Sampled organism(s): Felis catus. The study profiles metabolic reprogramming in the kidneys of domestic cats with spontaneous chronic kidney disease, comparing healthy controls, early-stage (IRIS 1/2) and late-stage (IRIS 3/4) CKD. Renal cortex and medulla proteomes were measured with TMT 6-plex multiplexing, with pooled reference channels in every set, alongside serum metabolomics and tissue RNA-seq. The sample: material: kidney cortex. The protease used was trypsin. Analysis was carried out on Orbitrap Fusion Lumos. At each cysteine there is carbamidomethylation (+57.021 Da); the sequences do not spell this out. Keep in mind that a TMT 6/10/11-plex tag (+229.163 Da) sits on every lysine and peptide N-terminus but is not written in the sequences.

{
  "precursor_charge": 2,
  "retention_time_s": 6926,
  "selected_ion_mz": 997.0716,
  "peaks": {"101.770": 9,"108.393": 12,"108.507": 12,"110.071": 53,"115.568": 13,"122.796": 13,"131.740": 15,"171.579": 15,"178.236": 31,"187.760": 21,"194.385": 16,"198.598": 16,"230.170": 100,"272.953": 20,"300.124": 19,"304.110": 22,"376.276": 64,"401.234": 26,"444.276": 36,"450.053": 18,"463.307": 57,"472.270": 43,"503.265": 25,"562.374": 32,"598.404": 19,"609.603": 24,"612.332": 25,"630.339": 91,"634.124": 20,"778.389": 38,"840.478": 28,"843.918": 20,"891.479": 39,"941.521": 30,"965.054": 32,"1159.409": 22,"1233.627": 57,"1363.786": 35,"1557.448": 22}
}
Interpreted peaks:
mz,ion
376.276,y1 +K
463.307,y2 +S
562.374,y3 +V
1363.786,y10
401.234,b2 +GN
472.270,b3 +A
630.339,b5 +AS
840.478,b7 +PL
941.521,b8 +T
1233.627,b10 +YE
612.332,b5-H2O
444.276,a3
230.170,whole tag
Candidate peptides:
1. GNAASPLTYEVVVSK [high, 99%]
Molecular formula: C84[13C]8H151N19[15N]2O27
Calculated mass: 1992.1297 Da
Precursor mass error: -0.5 ppm
Taxon: Felis catus
Measured neutral mass: 1992.129 Da
Order taken from the database: G1-N2, A4-S5, P6-L7, Y9-E10